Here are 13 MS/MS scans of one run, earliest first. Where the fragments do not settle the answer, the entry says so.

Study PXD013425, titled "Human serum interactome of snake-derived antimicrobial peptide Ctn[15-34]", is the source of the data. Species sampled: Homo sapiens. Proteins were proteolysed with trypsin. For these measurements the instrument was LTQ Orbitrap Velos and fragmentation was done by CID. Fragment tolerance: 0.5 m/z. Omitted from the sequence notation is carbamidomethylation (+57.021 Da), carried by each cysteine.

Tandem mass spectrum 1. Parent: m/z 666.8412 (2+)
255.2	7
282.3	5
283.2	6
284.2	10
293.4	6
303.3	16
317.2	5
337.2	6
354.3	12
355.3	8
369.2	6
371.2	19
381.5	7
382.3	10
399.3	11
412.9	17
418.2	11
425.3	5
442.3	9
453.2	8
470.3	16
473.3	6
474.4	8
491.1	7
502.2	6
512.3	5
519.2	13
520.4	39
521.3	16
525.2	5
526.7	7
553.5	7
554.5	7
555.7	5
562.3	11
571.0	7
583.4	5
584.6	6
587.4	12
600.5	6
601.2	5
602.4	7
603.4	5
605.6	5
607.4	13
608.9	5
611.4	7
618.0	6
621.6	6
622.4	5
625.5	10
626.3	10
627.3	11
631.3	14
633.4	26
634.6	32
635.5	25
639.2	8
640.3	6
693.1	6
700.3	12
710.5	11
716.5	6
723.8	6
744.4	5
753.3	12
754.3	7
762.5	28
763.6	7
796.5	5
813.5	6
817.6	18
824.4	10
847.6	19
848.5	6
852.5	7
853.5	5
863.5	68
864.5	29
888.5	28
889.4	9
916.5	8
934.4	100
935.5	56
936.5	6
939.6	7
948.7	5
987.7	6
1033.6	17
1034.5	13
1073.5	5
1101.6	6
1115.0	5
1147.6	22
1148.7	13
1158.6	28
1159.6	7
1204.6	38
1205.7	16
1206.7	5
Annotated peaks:
y4	520.4
y5 +I	633.4
y6 +E	762.5
y7 +T	863.5
y8 +A	934.4
y9 +V	1033.6
y10 +N	1147.6
y11 +G	1204.6
b4	399.3
b5 +A	470.3
b7 +TE	700.3
b8 +I	813.5
b11 +S(fo)TE	1158.6
y6-H2O	744.4
y8-H2O	916.5
b3-H2O	282.3
b3-NH3	283.2
b4-NH3	382.3
b5-NH3	453.2
b8-NH3	796.5
a4	371.2
a5	442.3
y4+i	521.3
y6+i	763.6
y7+i	864.5
y8+i	935.5
y9+i	1034.5
y10+i	1148.7
b11+i	1159.6
y11+i	1205.7
Best match: KGNVATEIS(fo)TER
P(correct): 65%
Close rivals: KGNVATEIST(fo)ER [25%]
Taxon: Homo sapiens

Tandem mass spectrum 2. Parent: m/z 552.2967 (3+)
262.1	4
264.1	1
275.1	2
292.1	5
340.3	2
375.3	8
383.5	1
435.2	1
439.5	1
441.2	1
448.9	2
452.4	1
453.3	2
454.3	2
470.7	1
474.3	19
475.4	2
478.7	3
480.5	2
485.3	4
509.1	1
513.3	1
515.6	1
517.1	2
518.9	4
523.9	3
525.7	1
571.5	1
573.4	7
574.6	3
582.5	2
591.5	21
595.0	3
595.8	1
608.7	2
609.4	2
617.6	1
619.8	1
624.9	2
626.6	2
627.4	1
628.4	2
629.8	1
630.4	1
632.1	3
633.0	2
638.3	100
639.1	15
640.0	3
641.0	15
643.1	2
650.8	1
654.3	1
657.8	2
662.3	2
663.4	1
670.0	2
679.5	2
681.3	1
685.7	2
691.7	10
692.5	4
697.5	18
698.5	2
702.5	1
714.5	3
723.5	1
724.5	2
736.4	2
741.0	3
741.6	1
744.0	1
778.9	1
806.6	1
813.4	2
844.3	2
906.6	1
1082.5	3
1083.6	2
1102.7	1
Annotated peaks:
y2 +SR	262.1
y3 +L	375.3
y4 +V	474.3
y5 +V	573.4
y10²⁺	523.9
b4	480.5
b5 +E	609.4
b6 +D	724.5
b8²⁺ +GS(fo)	448.9
b10 +GE	1082.5
b11²⁺ +V	591.5
b12²⁺ +V	641.0
b13²⁺ +L	697.5
y4+i	475.4
y5+i	574.6
b10+i	1083.6
Best match: RIPIEDGS(fo)GEVVLSR
P(correct): 80%

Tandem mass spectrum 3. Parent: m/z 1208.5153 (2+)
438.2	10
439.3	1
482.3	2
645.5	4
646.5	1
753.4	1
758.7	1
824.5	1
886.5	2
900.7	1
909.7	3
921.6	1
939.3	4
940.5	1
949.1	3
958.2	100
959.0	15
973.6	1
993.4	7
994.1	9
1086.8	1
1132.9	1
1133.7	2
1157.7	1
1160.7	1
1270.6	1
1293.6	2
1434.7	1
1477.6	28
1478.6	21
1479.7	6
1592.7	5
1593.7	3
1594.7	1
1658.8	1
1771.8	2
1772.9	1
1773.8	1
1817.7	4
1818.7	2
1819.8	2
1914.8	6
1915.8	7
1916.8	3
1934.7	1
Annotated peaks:
y4	482.3
y5 +Y	645.5
y8 +GAL	886.5
y13	1477.6
y14 +D	1592.7
y16 +PQ	1817.7
y16²⁺	909.7
y17 +P	1914.8
y17²⁺	958.2
y18²⁺ +A	993.4
b8	824.5
b9 +D	939.3
b16	1658.8
b17 +L	1771.8
y17-H2O²⁺	949.1
y5+i	646.5
b9+i	940.5
y13+i	1478.6
y14+i	1593.7
b17+i	1772.9
y16+i	1818.7
y17+i	1915.8
Best match: MLADAPPQDPSCCSGALYYGS(fo)K
P(correct): 85%
Monoisotopic mass: 2415.0181 Da
Backbone bonds with an ion: 9 of 21
Taxon: Homo sapiens
Residues whose order the peaks leave open: M1-D4, P7-Q8, P10-S14, G15-A16, Y19-K22

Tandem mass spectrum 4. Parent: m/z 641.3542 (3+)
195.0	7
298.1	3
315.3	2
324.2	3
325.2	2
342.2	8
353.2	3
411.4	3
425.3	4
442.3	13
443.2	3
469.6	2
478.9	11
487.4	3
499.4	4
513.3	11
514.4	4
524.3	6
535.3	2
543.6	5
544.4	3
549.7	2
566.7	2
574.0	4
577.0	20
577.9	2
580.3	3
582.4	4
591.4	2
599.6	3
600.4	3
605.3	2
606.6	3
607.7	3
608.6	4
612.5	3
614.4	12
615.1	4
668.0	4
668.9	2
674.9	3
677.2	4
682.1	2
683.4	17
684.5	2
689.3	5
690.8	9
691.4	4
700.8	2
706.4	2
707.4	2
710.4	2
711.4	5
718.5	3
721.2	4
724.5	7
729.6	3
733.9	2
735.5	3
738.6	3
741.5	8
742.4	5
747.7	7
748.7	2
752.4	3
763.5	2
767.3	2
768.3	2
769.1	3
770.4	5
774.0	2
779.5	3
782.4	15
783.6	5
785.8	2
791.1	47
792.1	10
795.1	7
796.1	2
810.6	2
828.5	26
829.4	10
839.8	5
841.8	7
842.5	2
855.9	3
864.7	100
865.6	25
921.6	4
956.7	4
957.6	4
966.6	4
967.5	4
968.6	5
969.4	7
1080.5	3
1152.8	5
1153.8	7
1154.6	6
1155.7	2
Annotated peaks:
y4	442.3
y5 +A	513.3
y7 +DI	741.5
y8 +S	828.5
y9²⁺ +K	478.9
y11 +PV	1152.8
y13²⁺ +S(fo)I	690.8
y15²⁺ +SI	791.1
y16²⁺ +F	864.7
b2 +GH	195.0
b3 +F	342.2
b7	770.4
b9 +PV	966.6
b11²⁺ +KS	591.4
b3-H2O	324.2
y11²⁺ or y16³⁺	577.0
y15-NH3²⁺ or y15-H2O²⁺	782.4
y4+i	443.2
y5+i	514.4
y8+i	829.4
Best match: GHFSIS(fo)IPVKSDIAPVAR
P(correct): 85%
Monoisotopic mass: 1921.0421 Da
Backbone bonds with an ion: 9 of 17
Taxon: Homo sapiens
Residues whose order the peaks leave open: G1-H2, S4-I5, S6-I7, P8-V9, D12-I13, P15-R18

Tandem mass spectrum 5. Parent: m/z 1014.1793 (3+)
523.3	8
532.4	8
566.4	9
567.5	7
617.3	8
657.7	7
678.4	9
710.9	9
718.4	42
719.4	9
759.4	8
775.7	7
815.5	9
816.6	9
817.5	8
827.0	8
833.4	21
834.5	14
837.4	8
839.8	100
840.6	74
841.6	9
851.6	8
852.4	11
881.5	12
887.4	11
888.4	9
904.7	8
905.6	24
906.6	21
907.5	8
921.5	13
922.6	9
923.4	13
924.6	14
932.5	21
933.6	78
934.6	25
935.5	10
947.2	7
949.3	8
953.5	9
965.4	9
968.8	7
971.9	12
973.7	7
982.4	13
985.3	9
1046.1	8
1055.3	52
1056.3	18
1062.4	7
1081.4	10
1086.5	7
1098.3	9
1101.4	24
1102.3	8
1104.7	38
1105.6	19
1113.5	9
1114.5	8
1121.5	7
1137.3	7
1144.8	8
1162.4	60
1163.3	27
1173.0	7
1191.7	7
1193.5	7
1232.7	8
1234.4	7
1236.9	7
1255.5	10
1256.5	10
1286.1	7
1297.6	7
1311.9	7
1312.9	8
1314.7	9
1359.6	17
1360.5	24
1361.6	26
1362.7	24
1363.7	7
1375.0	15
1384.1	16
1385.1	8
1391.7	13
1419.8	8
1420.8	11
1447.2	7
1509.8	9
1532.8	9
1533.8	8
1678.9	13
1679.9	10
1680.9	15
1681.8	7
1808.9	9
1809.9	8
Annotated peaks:
y4	532.4
y6 +GE	718.4
y7 +N(deam)	833.4
y8 +V	932.5
y11 +KGD	1232.7
y12 +E	1361.6
y16²⁺	949.3
y24²⁺	1311.9
b9	933.6
b11 +PN	1144.8
b13 +FQ	1419.8
b14 +L	1532.8
b16 +FE	1808.9
b19²⁺ +KGD	1055.3
b21²⁺ +VN(deam)	1162.4
y7-H2O	815.5
y10-H2O	1086.5
b25-H2O²⁺	1375.0
y6+i	719.4
b9+i	934.6
y12+i	1362.7
b14+i	1533.8
b16+i	1809.9
Best match: YVRPGGGFVPNFQLFEKGDVN(deam)GEKEQK
P(correct): 98%
Monoisotopic mass: 3039.5090 Da
Backbone bonds with an ion: 11 of 26
Taxon: Homo sapiens
Residues whose order the peaks leave open: Y1-R3, P4-V9, P10-N11, F12-Q13, K17-D19, G22-E23, K24-K27

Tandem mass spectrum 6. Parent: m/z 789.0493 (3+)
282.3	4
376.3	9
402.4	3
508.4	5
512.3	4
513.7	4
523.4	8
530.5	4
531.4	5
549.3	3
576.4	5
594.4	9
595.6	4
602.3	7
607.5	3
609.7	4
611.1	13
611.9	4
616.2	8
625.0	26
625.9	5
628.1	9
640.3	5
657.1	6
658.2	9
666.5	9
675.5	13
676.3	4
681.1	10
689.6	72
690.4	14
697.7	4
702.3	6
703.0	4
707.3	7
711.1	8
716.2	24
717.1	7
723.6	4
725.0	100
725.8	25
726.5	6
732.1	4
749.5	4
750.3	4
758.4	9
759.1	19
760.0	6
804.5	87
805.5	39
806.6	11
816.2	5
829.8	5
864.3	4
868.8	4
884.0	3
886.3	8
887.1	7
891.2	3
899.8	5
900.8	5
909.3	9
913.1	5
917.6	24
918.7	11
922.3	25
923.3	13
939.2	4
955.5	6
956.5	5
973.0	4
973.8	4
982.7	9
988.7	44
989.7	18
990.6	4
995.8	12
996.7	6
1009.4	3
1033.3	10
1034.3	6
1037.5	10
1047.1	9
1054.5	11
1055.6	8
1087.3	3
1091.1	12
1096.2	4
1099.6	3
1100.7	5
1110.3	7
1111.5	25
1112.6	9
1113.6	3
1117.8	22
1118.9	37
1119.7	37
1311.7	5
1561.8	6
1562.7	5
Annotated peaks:
y3 +TQK	376.3
y4 +F	523.4
y5 +A	594.4
y7 +PL	804.5
y8 +L	917.6
y9 +A	988.7
y10 +E	1117.8
y11²⁺ +H	628.1
y12 +G	1311.7
y16²⁺	909.3
y17²⁺ +F	982.7
y18²⁺ +T	1033.3
y20²⁺ +GD	1118.9
b5	549.3
b8 +S(fo)CM	955.5
b9 +V	1054.5
b10 +G	1111.5
b11²⁺ +H	625.0
b12²⁺ +E	689.6
b13²⁺ +A	725.0
b14 +L	1561.8
b15²⁺ +P	829.8
b16²⁺ +L	886.3
b17²⁺ +A	922.3
b18²⁺ +F	995.8
y5-H2O	576.4
y10-H2O	1099.6
y10-NH3	1100.7
y7+i	805.5
y8+i	918.7
y9+i	989.7
b9+i	1055.6
b10+i	1112.6
b14+i	1562.7
Best match: KGDTFS(fo)CMVGHEALPLAFTQK
P(correct): 85%
Monoisotopic mass: 2364.1242 Da
Backbone bonds with an ion: 15 of 20
Taxon: Homo sapiens
Residues whose order the peaks leave open: G2-D3, S6-M8, T19-K21

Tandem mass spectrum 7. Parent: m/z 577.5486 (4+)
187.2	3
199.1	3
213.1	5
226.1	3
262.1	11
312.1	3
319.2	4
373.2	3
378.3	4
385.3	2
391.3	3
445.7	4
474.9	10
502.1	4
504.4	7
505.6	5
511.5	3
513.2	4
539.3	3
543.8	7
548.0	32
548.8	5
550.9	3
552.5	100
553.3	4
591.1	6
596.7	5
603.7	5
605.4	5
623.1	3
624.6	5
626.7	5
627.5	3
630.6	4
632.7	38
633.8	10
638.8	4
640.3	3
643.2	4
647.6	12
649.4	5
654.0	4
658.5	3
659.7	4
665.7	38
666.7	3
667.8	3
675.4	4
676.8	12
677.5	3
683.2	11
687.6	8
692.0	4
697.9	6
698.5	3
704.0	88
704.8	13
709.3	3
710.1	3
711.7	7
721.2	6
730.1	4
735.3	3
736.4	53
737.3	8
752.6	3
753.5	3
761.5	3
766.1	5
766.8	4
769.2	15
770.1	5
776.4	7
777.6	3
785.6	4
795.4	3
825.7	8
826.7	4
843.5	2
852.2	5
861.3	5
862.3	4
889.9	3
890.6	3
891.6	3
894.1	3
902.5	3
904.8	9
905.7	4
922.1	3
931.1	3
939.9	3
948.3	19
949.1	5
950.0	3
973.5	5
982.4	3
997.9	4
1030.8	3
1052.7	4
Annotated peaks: none made
Best match: unidentified

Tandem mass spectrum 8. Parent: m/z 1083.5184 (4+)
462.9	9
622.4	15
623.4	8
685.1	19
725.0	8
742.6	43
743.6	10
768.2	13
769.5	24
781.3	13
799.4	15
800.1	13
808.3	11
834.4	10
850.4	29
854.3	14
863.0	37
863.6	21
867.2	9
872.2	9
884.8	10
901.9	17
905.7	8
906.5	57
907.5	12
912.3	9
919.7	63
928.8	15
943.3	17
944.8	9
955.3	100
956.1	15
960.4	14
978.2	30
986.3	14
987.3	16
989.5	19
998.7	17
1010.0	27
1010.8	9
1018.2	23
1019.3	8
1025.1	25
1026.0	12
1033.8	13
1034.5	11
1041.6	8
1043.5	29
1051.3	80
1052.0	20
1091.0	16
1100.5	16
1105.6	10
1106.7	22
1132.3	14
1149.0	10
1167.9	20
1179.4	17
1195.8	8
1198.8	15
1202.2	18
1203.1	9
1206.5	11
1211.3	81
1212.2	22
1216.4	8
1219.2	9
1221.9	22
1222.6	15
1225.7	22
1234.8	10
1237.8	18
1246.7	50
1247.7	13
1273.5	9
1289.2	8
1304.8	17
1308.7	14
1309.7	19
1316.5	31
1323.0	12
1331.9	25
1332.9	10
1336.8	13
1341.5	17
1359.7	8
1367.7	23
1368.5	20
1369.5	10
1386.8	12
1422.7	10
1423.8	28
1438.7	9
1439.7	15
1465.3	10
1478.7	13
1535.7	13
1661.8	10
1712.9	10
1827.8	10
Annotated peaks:
y5	622.4
y6 +F	769.5
y7 +H	906.5
y9 +SL	1106.7
y11 +SD	1308.7
y12 +N	1422.7
y17²⁺	1018.2
y19²⁺ +ID	1132.3
y20²⁺ +A	1167.9
y21²⁺ +S	1211.3
y22²⁺ +A	1246.7
y24²⁺ +GL	1331.9
y26²⁺ +IA	1423.8
b20²⁺	1034.5
b22²⁺ +ID	1149.0
b32²⁺	1712.9
y25-H2O³⁺	905.7
b25²⁺ or y35³⁺	1316.5
y5+i	623.4
y7+i	907.5
Best match: VQGVEFSHRLN(deam)TDIAGLASAIDM(ox)STNYNSDSLHFSNVFR with an M+1 precursor
P(correct): 55%
Close rivals: VQGVEFSHRLNTDIAGLASAIDM(ox)STNYN(deam)SDSLHFSNVFR with an M+1 precursor [30%]
Taxon: Homo sapiens

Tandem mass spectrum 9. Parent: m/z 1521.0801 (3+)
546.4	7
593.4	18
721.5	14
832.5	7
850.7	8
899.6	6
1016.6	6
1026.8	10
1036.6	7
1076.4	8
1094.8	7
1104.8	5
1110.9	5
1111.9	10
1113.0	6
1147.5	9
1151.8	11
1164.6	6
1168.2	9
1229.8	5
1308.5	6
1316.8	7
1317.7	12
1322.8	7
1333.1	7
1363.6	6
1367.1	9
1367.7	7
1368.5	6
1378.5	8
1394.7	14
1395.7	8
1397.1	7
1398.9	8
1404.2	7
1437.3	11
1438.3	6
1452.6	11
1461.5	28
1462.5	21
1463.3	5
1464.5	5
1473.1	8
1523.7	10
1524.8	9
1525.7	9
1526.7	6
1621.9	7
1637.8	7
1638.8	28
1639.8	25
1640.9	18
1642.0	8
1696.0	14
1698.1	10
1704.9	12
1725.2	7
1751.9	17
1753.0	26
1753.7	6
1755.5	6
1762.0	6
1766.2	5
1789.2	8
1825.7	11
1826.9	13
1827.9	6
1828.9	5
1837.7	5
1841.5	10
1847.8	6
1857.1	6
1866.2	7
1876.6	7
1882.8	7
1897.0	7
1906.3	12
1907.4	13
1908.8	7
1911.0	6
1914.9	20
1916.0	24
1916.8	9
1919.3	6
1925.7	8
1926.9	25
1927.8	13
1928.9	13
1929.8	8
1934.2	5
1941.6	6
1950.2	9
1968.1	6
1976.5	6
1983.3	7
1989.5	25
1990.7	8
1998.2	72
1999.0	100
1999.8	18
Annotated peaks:
y5	593.4
y6 +K	721.5
y8 +WE	1036.6
y9 +Q	1164.6
y11 +TE	1394.7
y12 +E	1523.7
y13 +D	1638.8
y14 +L	1751.9
y15 +Y	1914.9
y19²⁺	1168.2
y22²⁺ +PTV	1316.8
y23²⁺ +T	1367.1
y25²⁺ +GM	1461.5
y33²⁺	1906.3
y35²⁺ +PS	1998.2
b15	1637.8
b18 +GMT	1926.9
b26²⁺	1404.2
b31²⁺	1698.1
b32²⁺ +Q	1762.0
b34²⁺ +WE	1919.3
y7-H2O	832.5
b5-H2O	546.4
b18-H2O	1908.8
b32-H2O²⁺	1753.0
y11+i	1395.7
y13+i	1639.8
y15+i	1916.0
b18+i	1927.8
Best match: HLIVTPSGCGEQNMIGMTPTVIAVHYLDETEQWEKFGLEK with an M+3 precursor
P(correct): 90%
Close rivals: HLIVTPSGCGEQN(deam)MIGMTPTVIAVHYLDETEQWEKFGLEK with an M+2 precursor [5%]
Monoisotopic mass: 4557.2018 Da
Backbone bonds with an ion: 15 of 39
Taxon: Homo sapiens
Residues whose order the peaks leave open: H1-T5, P6-S7, G8-I15, G16-M17, P19-V21, I22-H25, T30-E31, W33-E34, F36-K40

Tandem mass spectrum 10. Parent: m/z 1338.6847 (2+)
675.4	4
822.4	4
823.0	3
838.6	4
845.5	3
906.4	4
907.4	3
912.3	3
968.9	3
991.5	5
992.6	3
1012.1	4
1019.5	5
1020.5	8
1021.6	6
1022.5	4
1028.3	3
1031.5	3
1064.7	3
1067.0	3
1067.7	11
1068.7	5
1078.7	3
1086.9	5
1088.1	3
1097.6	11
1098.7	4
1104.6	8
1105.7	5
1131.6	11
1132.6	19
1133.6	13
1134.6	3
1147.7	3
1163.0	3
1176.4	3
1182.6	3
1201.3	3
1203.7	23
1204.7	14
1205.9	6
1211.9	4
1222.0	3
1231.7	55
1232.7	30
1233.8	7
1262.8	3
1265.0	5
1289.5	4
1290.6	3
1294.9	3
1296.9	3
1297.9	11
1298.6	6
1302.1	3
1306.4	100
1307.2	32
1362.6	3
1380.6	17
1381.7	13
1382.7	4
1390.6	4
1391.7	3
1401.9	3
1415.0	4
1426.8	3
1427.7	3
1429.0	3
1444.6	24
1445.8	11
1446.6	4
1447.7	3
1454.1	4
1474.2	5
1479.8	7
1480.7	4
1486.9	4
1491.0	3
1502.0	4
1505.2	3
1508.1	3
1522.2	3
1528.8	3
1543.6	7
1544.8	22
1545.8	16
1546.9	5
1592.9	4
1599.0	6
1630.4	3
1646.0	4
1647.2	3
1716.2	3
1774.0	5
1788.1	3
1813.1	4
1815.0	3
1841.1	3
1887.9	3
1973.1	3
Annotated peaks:
y5	675.4
y9	1131.6
y12 +PTD	1444.6
b7	906.4
b8 +I	1019.5
b9 +I	1132.6
b10 +V	1231.7
b13 +PTD	1544.8
b14 +T	1646.0
b15 +Q	1774.0
b16 +N	1887.9
a8	991.5
a9	1104.6
a10	1203.7
a17	1973.1
b7+i	907.4
b9+i	1133.6
b10+i	1232.7
y12+i	1445.8
b13+i	1545.8
b14+i	1647.2
Best match: FNRPFLMIIVPTDTQNIFFM(ox)SK with an M+1 precursor
P(correct): 60%

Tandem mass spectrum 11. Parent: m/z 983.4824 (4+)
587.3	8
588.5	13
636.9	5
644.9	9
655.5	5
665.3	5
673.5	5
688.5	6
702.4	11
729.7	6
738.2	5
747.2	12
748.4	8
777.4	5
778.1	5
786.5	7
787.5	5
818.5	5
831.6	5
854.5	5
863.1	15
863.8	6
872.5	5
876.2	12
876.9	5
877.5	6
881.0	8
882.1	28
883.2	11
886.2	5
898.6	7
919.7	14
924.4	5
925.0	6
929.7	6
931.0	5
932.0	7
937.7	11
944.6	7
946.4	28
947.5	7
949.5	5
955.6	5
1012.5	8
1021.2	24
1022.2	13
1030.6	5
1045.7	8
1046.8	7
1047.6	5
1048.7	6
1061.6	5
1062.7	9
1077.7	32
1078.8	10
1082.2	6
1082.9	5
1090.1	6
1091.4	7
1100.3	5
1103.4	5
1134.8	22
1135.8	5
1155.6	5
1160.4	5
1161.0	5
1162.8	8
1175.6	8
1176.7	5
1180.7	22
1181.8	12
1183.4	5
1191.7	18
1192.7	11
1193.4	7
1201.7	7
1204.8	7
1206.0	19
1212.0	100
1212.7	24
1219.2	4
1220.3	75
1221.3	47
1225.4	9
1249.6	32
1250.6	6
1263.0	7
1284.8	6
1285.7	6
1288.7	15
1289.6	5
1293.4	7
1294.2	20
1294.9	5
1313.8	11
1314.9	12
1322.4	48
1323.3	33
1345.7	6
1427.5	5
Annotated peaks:
y5	587.3
y6 +N(deam)	702.4
y8 +LE	944.6
y17²⁺	1021.2
y18²⁺ +L	1077.7
y19²⁺ +N	1134.8
y20²⁺ +N	1191.7
y21²⁺ +G	1220.3
y22³⁺ +F	863.1
y23²⁺ +G	1322.4
y24³⁺ +L	919.7
y32³⁺	1212.0
y33³⁺ +I	1249.6
b7	688.5
b9 +PL	898.6
b10 +Y	1061.6
b11 +N	1175.6
b11²⁺	588.5
b12 +L	1288.7
b12²⁺	644.9
b13 +G	1345.7
b14²⁺ +F	747.2
b18²⁺	946.4
b11+i	1176.7
b12+i	1289.6
Best match: NAIGGKFPLYNLGFGNNLNYNFLENMALEN(deam)HGFAR
P(correct): 80%

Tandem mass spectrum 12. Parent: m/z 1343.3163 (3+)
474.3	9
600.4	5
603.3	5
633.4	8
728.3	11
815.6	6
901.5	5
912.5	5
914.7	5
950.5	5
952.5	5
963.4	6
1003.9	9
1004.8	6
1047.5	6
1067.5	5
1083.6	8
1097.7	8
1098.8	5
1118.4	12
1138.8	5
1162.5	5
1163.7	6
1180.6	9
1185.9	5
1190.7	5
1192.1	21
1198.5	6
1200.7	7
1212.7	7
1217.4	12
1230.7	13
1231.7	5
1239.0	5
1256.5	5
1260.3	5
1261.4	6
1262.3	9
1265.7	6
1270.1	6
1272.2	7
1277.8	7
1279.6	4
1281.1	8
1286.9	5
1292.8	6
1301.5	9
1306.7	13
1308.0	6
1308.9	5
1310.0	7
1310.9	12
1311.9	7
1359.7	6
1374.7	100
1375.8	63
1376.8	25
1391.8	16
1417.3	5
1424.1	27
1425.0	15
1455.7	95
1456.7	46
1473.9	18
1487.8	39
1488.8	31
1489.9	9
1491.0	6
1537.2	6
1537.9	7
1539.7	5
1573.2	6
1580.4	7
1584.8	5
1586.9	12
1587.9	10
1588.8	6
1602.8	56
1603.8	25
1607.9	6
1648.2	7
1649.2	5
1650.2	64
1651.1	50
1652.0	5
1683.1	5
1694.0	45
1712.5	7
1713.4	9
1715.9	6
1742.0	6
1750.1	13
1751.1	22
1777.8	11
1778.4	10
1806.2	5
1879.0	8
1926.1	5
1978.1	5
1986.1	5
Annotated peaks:
y4	474.3
y5 +E	603.3
y7 +IV	815.6
y8 +V	914.7
y10 +FE	1190.7
y11 +S	1277.8
y12 +P	1374.7
y13 +L	1487.8
y14 +V	1586.9
y15 +Y	1750.1
y16 +E	1879.0
y17²⁺ +K	1003.9
y19²⁺ +EV	1118.4
y20²⁺ +F	1192.1
y21²⁺ +E	1256.5
y22²⁺ +T	1306.7
y24²⁺ +FS	1424.1
y26²⁺ +Q(deam)V	1537.9
y28²⁺ +PQ	1650.2
y29²⁺ +S	1694.0
y30²⁺ +N	1751.1
b6	728.3
b30²⁺	1777.8
y13+i	1488.8
y14+i	1587.9
Best match: AYYENSPQQ(deam)VFSTEFEVKEYVLPSFEVIVEPTEK with an M+1 precursor
P(correct): 30%
Close rivals: AYYENSPQ(deam)QVFSTEFEVKEYVLPSFEVIVEPTEK with an M+1 precursor [25%]; AYYENSPQ(deam)Q(deam)VFSTEFEVKEYVLPSFEVIVEPTEK [10%]; AYYEN(deam)SPQQ(deam)VFSTEFEVKEYVLPSFEVIVEPTEK [5%]

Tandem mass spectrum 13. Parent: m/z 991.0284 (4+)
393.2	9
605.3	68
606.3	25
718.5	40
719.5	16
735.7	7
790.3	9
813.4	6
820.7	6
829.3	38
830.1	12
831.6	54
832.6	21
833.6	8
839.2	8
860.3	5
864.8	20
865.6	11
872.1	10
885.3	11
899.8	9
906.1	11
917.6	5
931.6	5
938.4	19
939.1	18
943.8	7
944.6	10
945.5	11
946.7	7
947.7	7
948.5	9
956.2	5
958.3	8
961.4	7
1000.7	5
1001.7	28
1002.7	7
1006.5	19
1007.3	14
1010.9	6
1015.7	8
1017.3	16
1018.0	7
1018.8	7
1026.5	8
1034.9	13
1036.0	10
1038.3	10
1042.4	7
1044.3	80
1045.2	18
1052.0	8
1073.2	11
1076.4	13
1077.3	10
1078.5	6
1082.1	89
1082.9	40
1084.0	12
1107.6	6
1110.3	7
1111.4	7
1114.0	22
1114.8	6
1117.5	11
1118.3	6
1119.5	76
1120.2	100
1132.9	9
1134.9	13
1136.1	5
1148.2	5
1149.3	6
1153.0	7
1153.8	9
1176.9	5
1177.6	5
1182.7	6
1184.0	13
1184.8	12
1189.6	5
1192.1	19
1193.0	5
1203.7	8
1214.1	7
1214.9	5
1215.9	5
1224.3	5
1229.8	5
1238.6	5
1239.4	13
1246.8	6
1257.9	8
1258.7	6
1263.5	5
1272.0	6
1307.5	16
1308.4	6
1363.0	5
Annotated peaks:
y3 +FAR	393.2
y5 +PD	605.3
y6 +I	718.5
y7 +I	831.6
y8 +I	944.6
y9 +G	1001.7
y10 +M	1132.9
y11 +N	1246.8
b17²⁺	885.3
b20²⁺ +PSV	1026.5
b24²⁺	1257.9
b25²⁺ +V	1307.5
b25³⁺	872.1
b29³⁺	1006.5
b30³⁺ +I	1044.3
b31³⁺ +I	1082.1
b32³⁺ or b22²⁺	1119.5
y5+i	606.3
y6+i	719.5
y7+i	832.6
y9+i	1002.7
Best match: AGVKLEVANM(ox)QAELVAKPSVSVEFVTNMGIIIPDFAR with an M+1 precursor
P(correct): 75%
Close rivals: AGVKLEVANM(ox)QAELVAKPSVSVEFVTN(deam)MGIIIPDFAR [10%]
Taxon: Homo sapiens